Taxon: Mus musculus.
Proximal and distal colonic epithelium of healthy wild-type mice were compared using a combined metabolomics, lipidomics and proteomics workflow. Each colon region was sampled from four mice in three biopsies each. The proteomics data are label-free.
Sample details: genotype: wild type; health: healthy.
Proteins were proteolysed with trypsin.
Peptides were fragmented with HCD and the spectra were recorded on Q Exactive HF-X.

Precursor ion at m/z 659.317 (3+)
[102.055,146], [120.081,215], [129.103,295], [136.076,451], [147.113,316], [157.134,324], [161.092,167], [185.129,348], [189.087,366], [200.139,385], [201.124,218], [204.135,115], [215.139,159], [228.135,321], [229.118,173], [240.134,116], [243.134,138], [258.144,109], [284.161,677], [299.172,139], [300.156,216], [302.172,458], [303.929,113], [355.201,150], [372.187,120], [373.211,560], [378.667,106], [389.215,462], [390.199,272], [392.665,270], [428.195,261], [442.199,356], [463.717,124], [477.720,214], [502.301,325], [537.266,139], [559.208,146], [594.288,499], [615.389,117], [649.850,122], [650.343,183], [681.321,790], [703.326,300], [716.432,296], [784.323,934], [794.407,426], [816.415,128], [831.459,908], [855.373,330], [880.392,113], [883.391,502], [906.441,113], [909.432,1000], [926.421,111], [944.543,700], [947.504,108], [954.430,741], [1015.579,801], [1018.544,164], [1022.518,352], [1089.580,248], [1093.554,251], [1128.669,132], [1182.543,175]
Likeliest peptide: GDRDDGPAVAIDLSGFNEK
Confidence: 99%
Close rivals: none
Mods: none | Formula: C83H130N24O32 | Cleavages seen: 11 of 18 | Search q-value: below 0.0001 | Protein's organism: Mus musculus | Measured neutral mass: 1974.929 Da
Assignments: 102.055 imm(E), 120.081 imm(F), 129.103 y1-H2O, 147.113 y1, 258.144 y2-H2O, 300.156 int(AID), 372.187 y3-H2O, 390.199 y3, 392.665 b8 2+, 442.199 b9 2+, 477.720 b10 2+, 537.266 y4, 559.208 b5, 594.288 y5, 681.321 y6, 784.323 b8, 794.407 y7, 883.391 b9, 909.432 y8, 954.430 b10, 1022.518 y9, 1093.554 y10, 1182.543 b12
Apparently also in the isolation window: TSIAIDTIINQK (2+, m/z 658.88): 189.087 b2, 302.172 b3, 373.211 b4, 389.215 y3, 502.301 y4, 716.432 y6, 831.459 y7, 944.543 y8, 1015.579 y9, 1128.669 y10